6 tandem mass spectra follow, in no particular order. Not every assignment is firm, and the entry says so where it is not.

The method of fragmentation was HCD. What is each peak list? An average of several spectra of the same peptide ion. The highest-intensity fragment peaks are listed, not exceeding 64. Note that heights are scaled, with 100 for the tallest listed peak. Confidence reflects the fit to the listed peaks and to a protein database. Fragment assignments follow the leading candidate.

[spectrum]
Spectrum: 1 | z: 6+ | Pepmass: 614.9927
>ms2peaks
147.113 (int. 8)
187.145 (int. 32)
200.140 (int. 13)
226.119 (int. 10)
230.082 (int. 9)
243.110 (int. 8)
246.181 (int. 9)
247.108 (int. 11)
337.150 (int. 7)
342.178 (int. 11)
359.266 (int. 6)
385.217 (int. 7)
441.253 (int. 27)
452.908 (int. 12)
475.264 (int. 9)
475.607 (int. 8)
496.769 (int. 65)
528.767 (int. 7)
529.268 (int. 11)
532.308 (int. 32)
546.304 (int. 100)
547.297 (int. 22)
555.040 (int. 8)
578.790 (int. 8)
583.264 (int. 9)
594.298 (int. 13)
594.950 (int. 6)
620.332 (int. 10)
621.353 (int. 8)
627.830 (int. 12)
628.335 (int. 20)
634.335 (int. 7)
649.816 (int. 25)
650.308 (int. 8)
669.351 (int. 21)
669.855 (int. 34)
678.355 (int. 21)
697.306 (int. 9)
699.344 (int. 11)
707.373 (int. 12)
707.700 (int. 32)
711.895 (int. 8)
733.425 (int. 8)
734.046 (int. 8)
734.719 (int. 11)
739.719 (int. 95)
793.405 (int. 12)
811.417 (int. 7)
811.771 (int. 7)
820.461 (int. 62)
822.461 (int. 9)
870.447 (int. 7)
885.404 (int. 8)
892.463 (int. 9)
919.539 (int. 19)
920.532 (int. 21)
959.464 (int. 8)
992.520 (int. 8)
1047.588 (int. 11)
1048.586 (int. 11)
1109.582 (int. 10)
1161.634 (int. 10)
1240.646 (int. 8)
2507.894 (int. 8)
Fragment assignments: y1 +K at 147.113 | y2 +V at 246.181 | y3 +L at 359.266 | y6 +LTC[+57.0215] at 733.425 | y7 +S at 820.461 | y8 +V at 919.539 | y9 +Q at 1047.588 | y10 +N at 1161.634 | y18^3 at 707.373 | y19^3 +P at 739.719 | b2 +AK at 200.140 | b4 +GQ at 385.217 | b9 at 992.520 | b9^2 at 496.769 | b10^2 +V at 546.304 | b11^2 +Y at 627.830 | b12^2 +T at 678.355 | b6-NH3 at 621.353 | b12-H2O^2 at 669.351 | b12-NH3^2 at 669.855 | internal QP at 226.119 | internal NQ at 243.110 | internal NQV at 342.178 | internal YTLP at 475.264 | y8 isotope at 920.532 | y9 isotope at 1048.586
Ranked matches:
* AKGQPREPQVYTLPPSREEMTKNQVSLTC[+57.0215]LVK (confidence 99%)

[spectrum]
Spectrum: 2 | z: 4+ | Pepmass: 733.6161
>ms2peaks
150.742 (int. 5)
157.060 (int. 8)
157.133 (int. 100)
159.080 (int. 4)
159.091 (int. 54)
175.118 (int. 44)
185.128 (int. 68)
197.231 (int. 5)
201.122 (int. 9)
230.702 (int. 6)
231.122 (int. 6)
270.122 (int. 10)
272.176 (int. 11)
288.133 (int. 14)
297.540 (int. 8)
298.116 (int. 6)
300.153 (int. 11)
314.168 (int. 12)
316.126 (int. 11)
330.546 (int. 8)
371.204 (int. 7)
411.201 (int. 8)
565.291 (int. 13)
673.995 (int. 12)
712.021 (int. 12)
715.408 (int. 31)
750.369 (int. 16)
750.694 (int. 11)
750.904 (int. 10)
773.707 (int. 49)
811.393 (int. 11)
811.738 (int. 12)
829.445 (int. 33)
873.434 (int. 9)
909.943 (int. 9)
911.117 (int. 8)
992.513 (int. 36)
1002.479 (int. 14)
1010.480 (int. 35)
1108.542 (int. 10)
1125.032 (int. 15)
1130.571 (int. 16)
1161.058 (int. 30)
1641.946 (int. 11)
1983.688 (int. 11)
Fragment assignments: y1 +R at 175.118 | y6 at 715.408 | y7 +N at 829.445 | y8 +Y at 992.513 | y9^2 +H at 565.291 | y15^2 at 1010.480 | y15^3 at 673.995 | y18^3 +ADI at 773.707 | y19^3 +L at 811.393 | y20^3 +W at 873.434 | b2 +AL at 185.128 | b3 +E at 314.168 | a2 at 157.133 | internal SL at 201.122 | internal EW-CO at 288.133 | internal EW-H2O at 298.116 | internal LAD at 300.153 | internal EW at 316.126 | internal WLA at 371.204 | Imm-W at 159.091 | y19^3 isotope at 811.738
Ranked matches:
* ALEWLADIWWDDK[+15.9949]K[+15.9949]HYNPSLKDR (confidence 90%)

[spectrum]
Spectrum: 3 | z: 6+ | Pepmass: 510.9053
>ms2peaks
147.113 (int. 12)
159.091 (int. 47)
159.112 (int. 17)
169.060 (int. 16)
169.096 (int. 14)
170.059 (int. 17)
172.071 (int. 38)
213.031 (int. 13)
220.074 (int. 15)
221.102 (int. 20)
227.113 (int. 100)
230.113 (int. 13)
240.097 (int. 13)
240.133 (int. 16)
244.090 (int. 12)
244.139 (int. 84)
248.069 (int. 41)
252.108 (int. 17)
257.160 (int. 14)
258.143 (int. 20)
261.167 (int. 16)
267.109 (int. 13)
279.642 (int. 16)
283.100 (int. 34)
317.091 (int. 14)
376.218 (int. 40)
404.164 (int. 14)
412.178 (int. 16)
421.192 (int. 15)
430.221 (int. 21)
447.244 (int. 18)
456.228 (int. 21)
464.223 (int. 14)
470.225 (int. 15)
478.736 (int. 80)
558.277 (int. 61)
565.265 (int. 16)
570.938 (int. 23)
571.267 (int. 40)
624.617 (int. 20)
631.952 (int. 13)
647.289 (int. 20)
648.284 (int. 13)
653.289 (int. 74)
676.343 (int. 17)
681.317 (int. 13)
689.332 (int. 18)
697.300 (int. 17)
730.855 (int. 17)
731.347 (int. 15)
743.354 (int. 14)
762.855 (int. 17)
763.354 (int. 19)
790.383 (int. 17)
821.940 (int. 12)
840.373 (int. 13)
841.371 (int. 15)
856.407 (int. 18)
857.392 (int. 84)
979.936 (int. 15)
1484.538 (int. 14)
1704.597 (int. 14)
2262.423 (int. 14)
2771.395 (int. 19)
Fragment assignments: y1 +K at 147.113 | y3 +TQ at 376.218 | y5 +HY at 676.343 | y6 +N at 790.383 | y7^2 +H at 464.223 | y11^2 at 689.332 | y12^2 +M[+15.9949] at 762.855 | y14^3 +SV at 570.938 | y16^3 +SC[+57.0215] at 653.289 | b2 +SR at 244.139 | b3 +W at 430.221 | b4 +Q at 558.277 | b4^2 at 279.642 | b6 +QG at 743.354 | b7 +N at 857.392 | b8^2 +V at 478.736 | b21^3 at 841.371 | y2-H2O at 257.160 | y2-NH3 at 258.143 | y12-CH4SO^2 at 730.855 | b2-NH3 at 227.113 | b7-NH3 at 840.373 | b8-NH3^2 at 470.225 | internal GN at 172.071 | internal SC[+57.0215]-CO at 220.074 | internal TQ at 230.113 | internal SC[+57.0215] at 248.069 | internal HN at 252.108 | internal HE at 267.109 | Imm-W at 159.091 | y14^3 isotope at 571.267 | y12-CH4SO^2 isotope at 731.347 | y12^2 isotope at 763.354
Ranked matches:
* SRWQQGNVFSC[+57.0215]SVM[+15.9949]HEALHNHYTQK (confidence 95%)

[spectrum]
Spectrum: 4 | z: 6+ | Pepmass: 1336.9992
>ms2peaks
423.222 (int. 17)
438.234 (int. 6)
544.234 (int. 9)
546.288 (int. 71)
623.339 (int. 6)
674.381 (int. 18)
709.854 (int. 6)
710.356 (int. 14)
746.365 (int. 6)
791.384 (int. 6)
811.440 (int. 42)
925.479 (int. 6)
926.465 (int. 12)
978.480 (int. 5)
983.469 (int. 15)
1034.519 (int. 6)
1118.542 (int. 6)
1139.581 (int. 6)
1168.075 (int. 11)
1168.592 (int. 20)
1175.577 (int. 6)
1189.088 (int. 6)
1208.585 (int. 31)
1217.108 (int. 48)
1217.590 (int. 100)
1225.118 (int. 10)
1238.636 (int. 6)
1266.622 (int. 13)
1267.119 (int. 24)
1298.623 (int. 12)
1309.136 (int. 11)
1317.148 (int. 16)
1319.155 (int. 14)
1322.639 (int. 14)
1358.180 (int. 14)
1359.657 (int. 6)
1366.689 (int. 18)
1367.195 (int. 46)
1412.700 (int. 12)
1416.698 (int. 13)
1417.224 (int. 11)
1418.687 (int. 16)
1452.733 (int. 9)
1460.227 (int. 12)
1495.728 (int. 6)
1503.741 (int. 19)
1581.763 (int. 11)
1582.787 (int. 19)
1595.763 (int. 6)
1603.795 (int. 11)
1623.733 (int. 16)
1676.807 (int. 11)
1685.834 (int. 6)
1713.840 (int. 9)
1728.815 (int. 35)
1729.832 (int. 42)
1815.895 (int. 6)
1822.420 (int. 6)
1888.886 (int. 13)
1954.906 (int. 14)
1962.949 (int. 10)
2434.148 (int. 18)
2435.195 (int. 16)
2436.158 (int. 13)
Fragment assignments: y5 at 546.288 | y6 +K at 674.381 | y7 +H at 811.440 | y8 +N[+0.9840] at 926.465 | y10 +NV at 1139.581 | y12 +IC[+57.0215] at 1412.700 | y14 +TY at 1676.807 | y17 +GTQ at 1962.949 | y22 at 2434.148 | y22^2 at 1217.590 | y23^2 +V at 1267.119 | y25^2 +VT at 1367.195 | y26^2 +V at 1416.698 | y27^2 +S at 1460.227 | y28^2 +S at 1503.741 | y30^2 +SL at 1603.795 | y35^3 at 1238.636 | b9 at 746.365 | b13 at 1175.577 | b15 +KD at 1418.687 | b15^2 at 709.854 | b16 +Y at 1581.763 | b16^2 at 791.384 | b17 +F at 1728.815 | b19 +PE at 1954.906 | y16-NH3 at 1888.886 | y22-H2O^2 at 1208.585 | y24-NH3^2 at 1309.136 | y25-H2O^2 at 1358.180 | b7-H2O at 544.234 | b36-H2O^2 at 1815.895 | internal PEPV at 423.222 | internal PEPVTV at 623.339 | b16 isotope at 1582.787 | b17 isotope at 1729.832
Ranked matches:
* STSGGTAALGC[+57.0215]LVKDYFPEPVTVSWNSGALTSGVHTFPAVLQSSGLYSLSSVVTVPSSSLGTQTYIC[+57.0215]NVN[+0.9840]HKPSNTK (confidence 80%)
* STSGGTAALGC[+57.0215]LVKDYFPEPVTVSWNSGALTSGVHTFPAVLQSSGLYSLSSVVTVPSSSLGTQTYIC[+57.0215]N[+0.9840]VNHKPSNTK (confidence 10%)
Localization is not certain.

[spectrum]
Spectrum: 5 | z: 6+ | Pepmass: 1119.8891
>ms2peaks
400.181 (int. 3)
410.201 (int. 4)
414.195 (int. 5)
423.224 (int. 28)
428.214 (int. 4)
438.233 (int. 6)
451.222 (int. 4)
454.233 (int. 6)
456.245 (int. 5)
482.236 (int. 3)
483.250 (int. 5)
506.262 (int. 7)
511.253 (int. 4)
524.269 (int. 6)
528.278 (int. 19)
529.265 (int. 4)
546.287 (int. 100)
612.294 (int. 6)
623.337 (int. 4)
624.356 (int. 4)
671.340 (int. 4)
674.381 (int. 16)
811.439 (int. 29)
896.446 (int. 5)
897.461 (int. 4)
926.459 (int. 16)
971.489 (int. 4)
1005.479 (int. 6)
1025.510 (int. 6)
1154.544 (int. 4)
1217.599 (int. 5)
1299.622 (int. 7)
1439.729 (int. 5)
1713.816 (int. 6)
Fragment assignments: y5 at 546.287 | y6 +K at 674.381 | y7 +H at 811.439 | y8 +N[+0.9840] at 926.459 | y9 +V at 1025.510 | y11 +C[+57.0215]N at 1299.622 | y22^2 at 1217.599 | y5-H2O at 528.278 | y5-NH3 at 529.265 | internal PSNT at 400.181 | internal PEPV at 423.224 | internal YSLS at 451.222 | internal QTYI at 506.262 | internal PEPVT at 524.269 | internal PEPVTV at 623.337
Ranked matches:
* DYFPEPVTVSWNSGALTSGVHTFPAVLQSSGLYSLSSVVTVPSSSLGTQTYIC[+57.0215]NVN[+0.9840]HKPSNTK (confidence 55%)
* something else (confidence 45%)

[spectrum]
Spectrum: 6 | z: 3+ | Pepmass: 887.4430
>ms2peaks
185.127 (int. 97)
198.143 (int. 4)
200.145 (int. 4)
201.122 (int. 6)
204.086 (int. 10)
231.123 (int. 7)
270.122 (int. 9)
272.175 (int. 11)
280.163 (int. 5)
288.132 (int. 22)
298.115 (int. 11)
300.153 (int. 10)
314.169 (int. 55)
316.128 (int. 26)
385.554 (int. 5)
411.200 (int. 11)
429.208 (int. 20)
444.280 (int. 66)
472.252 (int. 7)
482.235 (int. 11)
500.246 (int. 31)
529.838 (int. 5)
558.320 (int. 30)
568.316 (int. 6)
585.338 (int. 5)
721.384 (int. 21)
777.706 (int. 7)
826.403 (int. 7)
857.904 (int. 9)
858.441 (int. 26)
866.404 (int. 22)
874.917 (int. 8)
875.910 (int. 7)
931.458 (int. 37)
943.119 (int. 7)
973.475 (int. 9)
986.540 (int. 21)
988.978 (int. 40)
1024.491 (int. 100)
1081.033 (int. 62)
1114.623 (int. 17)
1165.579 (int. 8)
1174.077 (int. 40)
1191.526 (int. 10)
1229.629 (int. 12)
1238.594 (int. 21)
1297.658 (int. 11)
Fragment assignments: y4 at 444.280 | y5 +N at 558.320 | y6 +Y at 721.384 | y7 +H at 858.441 | y8 +K at 986.540 | y9 +K at 1114.623 | y13^2 at 874.917 | y14^2 +I at 931.458 | y15^2 +D at 988.978 | y16^2 +A at 1024.491 | y17^2 +L at 1081.033 | y18^2 +W at 1174.077 | y19^2 +E at 1238.594 | b2 +AL at 185.127 | b3 +E at 314.169 | b4 +W at 500.246 | y13-NH3^2 at 866.404 | b4-H2O at 482.235 | a4 at 472.252 | internal SL at 201.122 | internal EW-CO at 288.132 | internal EW-H2O at 298.115 | internal LAD at 300.153 | internal EW at 316.128 | internal LEW-H2O at 411.200 | internal LEW at 429.208
Ranked matches:
* ALEWLADIW[+15.9949]W[+15.9949]DDKKHYNPSLK (confidence 99%)